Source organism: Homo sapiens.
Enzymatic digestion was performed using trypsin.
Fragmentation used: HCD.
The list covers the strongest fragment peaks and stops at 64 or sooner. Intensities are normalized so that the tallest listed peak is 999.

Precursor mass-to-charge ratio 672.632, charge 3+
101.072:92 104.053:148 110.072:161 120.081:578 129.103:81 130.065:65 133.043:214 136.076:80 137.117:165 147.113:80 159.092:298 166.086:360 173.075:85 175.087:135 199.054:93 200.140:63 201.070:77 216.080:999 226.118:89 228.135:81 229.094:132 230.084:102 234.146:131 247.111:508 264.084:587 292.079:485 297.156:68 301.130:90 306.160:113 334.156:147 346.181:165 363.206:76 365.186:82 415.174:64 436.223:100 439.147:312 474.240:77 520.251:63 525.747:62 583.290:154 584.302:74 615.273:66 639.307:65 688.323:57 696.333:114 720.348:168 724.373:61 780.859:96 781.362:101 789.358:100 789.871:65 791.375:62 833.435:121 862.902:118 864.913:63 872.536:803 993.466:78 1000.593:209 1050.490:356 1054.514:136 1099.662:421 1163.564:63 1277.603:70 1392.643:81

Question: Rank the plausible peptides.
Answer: {"C[Carbamidomethyl]MFWNNLGC[Carbamidomethyl]IHFAMSK": "99%"}

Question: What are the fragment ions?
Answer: Imm-M (104.053), Imm-H (110.072), Imm-F (120.081), y1-H2O (129.103), a1 (133.043), y1 (147.113), Imm-W (159.092), internal NL-CO (200.140), internal NL (228.135), internal NN (229.094), y2 (234.146), a2 (264.084), b2 (292.079), internal WN (301.130), internal FW-CO (306.160), internal FW (334.156), y3 (365.186), internal WNN (415.174), y4 (436.223), b3 (439.147), y9++ (525.747), y5 (583.290), y11++ (639.307), y12++ (696.333), y6 (720.348), y13-NH3++ (780.859), y13-NH3++ iso1 (781.362), y7 (833.435), y14++ (862.902), y8 (993.466), y9 (1050.490), y10 (1163.564), y11 (1277.603)

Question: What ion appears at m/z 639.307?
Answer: The ion y11++ gives the peak at m/z 639.307; it corresponds to the last 11 residues (NLGCIHFAMSK), charge 2+.

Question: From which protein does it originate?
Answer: CCR4-NOT transcription complex subunit 10 (CNOT10, Q9H9A5), residues 293 to 308.

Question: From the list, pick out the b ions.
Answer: b2 and b3.